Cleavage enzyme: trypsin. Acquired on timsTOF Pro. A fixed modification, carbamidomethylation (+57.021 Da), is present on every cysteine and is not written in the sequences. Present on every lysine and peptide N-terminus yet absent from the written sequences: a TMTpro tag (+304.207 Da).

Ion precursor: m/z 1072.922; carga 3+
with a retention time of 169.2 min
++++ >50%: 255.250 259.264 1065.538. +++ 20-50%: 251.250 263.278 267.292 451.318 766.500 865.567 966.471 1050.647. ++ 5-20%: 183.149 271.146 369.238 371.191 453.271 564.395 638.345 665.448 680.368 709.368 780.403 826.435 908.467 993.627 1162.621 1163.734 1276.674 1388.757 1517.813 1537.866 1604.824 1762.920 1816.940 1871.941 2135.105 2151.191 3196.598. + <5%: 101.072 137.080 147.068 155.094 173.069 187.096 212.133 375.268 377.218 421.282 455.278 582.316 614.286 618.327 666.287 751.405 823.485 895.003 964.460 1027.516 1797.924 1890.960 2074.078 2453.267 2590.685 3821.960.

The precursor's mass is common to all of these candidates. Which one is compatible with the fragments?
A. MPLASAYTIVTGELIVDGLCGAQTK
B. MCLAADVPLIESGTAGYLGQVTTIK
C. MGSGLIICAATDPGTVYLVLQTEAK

The answer is MCLAADVPLIESGTAGYLGQVTTIK, option B.

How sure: 99%
Matched peaks: 451.318: y1; 665.448: y3; 766.500: y4; 865.567: y5; 993.627: y6; 1050.647: y7; 1163.734: y8; 709.368: b3; 780.403: b4; 966.471: b6; 1065.538: b7; 1388.757: b10; 1517.813: b11; 1604.824: b12; 1762.920: b14; 1890.960: b16; 371.191: internal LAAD; 453.271: internal PLIE; 101.072: immonium Q